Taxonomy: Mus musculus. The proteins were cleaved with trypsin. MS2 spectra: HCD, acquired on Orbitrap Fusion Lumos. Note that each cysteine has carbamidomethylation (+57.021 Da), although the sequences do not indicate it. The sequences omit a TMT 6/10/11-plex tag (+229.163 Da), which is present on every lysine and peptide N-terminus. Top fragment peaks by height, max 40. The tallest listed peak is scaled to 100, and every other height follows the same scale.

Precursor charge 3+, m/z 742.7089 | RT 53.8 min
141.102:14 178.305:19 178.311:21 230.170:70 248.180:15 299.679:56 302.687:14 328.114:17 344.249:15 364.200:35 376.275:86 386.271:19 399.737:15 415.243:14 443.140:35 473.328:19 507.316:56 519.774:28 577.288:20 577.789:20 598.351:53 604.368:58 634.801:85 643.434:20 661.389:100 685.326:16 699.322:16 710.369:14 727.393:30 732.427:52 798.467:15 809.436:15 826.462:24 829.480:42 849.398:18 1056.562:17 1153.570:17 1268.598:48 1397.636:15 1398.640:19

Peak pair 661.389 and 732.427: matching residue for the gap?
The two peaks differ by 71.038; this matches alanine (A), residue mass 71.037.

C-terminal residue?
The residue is lysine (K).

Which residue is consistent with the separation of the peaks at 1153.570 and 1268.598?
The interval measures 115.028 and matches aspartate (D), residue mass 115.027.

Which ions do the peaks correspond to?
376.275 → y1
507.316 → y2
604.368 → y3
302.687 → y3(2+)
661.389 → y4
732.427 → y5
829.480 → y6
415.243 → y6(2+)
386.271 → b1
598.351 → b3
299.679 → b3(2+)
727.393 → b4
364.200 → b4(2+)
826.462 → b5
519.774 → b7(2+)
1153.570 → b8
577.288 → b8(2+)
1268.598 → b9
634.801 → b9(2+)
1397.636 → b10
699.322 → b10(2+)
710.369 → b4-17
809.436 → b5-17
798.467 → a5
328.114 → PDD internal
443.140 → PDDD internal
230.170 → tag ion
577.789 → b8(2+) iso1
1398.640 → b10 iso1

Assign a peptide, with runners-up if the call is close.
RPDEVPDDDEPAGPMK
Match probability: 99%

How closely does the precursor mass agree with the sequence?
Theory gives m/z 742.7086; the error is then +0.4 ppm.

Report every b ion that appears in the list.
b1, b3, b4, b5, b7, b8, b9 and b10.

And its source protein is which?
Neuroplastin (Nptn, P97300), residues 364 to 379.

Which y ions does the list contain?
y1, y2, y3, y4, y5 and y6.